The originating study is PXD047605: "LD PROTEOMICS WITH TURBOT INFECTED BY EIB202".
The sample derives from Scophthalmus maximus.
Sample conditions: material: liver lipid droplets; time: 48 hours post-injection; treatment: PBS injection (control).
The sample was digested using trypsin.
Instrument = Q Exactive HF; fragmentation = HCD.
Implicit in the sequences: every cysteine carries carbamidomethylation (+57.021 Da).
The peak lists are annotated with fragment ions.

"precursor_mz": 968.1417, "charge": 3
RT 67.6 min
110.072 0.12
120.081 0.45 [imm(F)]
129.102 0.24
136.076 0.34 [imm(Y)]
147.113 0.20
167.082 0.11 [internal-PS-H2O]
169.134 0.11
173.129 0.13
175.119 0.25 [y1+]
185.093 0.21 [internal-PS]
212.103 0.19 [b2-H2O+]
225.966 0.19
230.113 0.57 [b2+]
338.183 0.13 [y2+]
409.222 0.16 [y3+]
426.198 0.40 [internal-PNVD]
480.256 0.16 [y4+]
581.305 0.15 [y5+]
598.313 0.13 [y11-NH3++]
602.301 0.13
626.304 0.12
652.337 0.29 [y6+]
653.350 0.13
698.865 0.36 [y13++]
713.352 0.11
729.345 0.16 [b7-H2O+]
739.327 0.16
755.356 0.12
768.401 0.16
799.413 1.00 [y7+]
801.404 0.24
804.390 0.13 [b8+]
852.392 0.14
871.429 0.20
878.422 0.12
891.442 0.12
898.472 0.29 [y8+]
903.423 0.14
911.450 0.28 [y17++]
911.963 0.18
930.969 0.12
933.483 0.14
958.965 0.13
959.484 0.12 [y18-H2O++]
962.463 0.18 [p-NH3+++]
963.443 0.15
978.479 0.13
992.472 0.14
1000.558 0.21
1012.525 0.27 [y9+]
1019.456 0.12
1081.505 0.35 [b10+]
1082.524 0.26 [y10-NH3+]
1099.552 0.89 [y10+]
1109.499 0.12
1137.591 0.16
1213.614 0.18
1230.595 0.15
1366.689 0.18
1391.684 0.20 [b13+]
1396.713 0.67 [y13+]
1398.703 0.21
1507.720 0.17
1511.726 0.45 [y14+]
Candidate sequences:
* TQIGPYSGYNPNVDPSISNVFATAAYR: 99%
Modifications: none; Molecular formula: C130H192N34O42; Precursor mass error: +3.4 ppm; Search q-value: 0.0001; Measured neutral mass: 2901.403 Da; Order taken from the database: T1-Q2, I3-G8, Y9-N10, P11-V13, P15-I17